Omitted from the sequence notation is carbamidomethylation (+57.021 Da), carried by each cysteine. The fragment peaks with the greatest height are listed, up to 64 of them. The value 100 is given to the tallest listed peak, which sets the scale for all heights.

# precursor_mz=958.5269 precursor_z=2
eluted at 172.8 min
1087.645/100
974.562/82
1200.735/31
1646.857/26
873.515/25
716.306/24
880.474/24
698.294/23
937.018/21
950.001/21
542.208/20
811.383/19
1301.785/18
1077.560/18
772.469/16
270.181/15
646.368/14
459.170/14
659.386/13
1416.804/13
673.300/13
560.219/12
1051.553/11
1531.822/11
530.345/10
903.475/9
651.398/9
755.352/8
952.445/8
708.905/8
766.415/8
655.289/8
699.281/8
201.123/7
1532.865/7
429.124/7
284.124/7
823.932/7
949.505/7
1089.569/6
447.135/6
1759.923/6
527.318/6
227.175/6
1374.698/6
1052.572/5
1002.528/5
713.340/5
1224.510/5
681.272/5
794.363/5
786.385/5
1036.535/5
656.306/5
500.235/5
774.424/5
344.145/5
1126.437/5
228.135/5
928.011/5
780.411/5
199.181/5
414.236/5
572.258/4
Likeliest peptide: (+43.01)-ILDDDTIITTLENLKR, probability 0.99
Chemical formula: C82H142N22O30
Calculated mass: 1915.0262 Da
Error: +6.8 ppm
Matched intensity: 67%
Bond coverage: 12 of 15
Protein match: Cytoplasmic dynein 1 heavy chain 1 (DYNC1H1, Q14204)
Residues: 3760-3775
Taxon: Homo sapiens
Residues the ladder does not order: N13-R16
Assigned peaks:
1087.645/100 "y9"
974.562/82 "y8"
1200.735/31 "y10"
1646.857/26 "y14"
873.515/25 "y7"
716.306/24 "b6"
880.474/24 "y15(2+)"
698.294/23 "b6-H2O"
937.018/21 "?"
950.001/21 "p-NH3(2+)"
542.208/20 "?"
811.383/19 "b7-H2O"
1301.785/18 "y11"
1077.560/18 "?"
772.469/16 "y6"
270.181/15 "b2"
646.368/14 "?"
459.170/14 "internal LDDD"
659.386/13 "y5"
1416.804/13 "y12"
673.300/13 "?"
560.219/12 "?"
1051.553/11 "?"
1531.822/11 "y13"
530.345/10 "y4"
903.475/9 "?"
651.398/9 "y11(2+)"
755.352/8 "?"
952.445/8 "?"
708.905/8 "y12(2+)"
766.415/8 "y13(2+)"
655.289/8 "?"
699.281/8 "?"
201.123/7 "?"
1532.865/7 "?"
429.124/7 "?"
284.124/7 "?"
823.932/7 "y14(2+)"
949.505/7 "p-H2O(2+)"
1089.569/6 "?"
447.135/6 "internal DDDT"
1759.923/6 "y15"
527.318/6 "?"
227.175/6 "internal II"
1374.698/6 "?"
1052.572/5 "?"
1002.528/5 "?"
713.340/5 "?"
1224.510/5 "?"
681.272/5 "?"
794.363/5 "?"
786.385/5 "?"
1036.535/5 "?"
656.306/5 "?"
500.235/5 "b4"
774.424/5 "?"
344.145/5 "internal LDD"
1126.437/5 "?"
228.135/5 "internal NL"
928.011/5 "?"
780.411/5 "?"
199.181/5 "internal II-CO"
414.236/5 "?"
572.258/4 "?"

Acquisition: Sample organism: Homo sapiens. Sample conditions: run type: fraction series; material: cell lysate tryptic digest; method: 2D SCX-RP UHPLC-MS/MS, long gradients; fraction: SCX 20 mM salt step. Proteolysis was carried out with trypsin. Fragmentation = HCD.